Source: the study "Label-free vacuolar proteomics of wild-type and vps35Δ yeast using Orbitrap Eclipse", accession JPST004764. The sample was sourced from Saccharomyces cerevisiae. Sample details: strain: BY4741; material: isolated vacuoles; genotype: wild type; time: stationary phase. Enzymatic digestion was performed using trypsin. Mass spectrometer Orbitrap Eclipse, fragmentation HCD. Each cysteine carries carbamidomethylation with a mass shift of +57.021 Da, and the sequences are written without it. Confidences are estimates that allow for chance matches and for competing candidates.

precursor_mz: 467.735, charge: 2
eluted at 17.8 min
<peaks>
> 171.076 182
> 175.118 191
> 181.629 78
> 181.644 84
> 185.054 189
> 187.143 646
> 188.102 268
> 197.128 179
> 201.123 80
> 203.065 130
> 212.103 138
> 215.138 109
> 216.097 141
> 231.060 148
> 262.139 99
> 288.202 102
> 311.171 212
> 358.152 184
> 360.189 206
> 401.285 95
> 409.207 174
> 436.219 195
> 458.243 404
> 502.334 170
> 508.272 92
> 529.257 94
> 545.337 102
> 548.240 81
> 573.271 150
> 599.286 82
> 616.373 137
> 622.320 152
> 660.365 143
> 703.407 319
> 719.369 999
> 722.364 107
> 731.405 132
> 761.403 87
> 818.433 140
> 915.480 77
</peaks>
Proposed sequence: NTPNVFDK [secure]
Matched intensity: 32%
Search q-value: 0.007
Protein's organism: Saccharomyces cerevisiae
Order not fixed by the main ion series: N1-T2, D7-K8
Ion assignments:
a2+ 188.10
b2+ 216.10
y2+ 262.14
int(PNV) 311.17
y6++ 360.19
y3+ 409.21
y4+ 508.27
y5+ 622.32
y6+ 719.37